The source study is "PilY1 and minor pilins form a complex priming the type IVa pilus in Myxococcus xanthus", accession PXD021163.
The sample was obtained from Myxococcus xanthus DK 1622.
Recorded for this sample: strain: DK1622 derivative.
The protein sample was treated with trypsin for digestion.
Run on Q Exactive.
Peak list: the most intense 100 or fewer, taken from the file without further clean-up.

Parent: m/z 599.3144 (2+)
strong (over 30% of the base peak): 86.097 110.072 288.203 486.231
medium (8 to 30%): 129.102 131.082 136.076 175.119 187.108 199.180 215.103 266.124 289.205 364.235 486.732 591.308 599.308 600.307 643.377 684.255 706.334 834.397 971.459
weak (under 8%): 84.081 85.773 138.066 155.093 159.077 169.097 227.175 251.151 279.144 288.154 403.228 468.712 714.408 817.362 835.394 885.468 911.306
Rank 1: IIHQDSTDIR
Assignment confidence: 0.99
Elemental formula: C50H84N16O18
Monoisotopic mass: 1196.6149 Da
Matched intensity: 74%
Backbone bonds with an ion: 7 of 9
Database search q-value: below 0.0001
Protein: WD domain G-beta repeat protein (MXAN_3792, Q1D5U9)
Order not shown by the fragments: S6-T7
Fragment annotation: immonium L/I (86.097), immonium H (110.072), y(1) (175.119), a(2) (199.180), b(2) (227.175), IH internal (251.151), HQ internal (266.124), y(2) (288.203), y(2) 13C (289.205), b(3) (364.235), y(3) (403.228), y(8)^2 (486.231), y(8)^2 13C (486.732), y(5) (591.308), y(6) (706.334), y(7)-17 (817.362), y(7) (834.397), y(7) 13C (835.394), y(8) (971.459)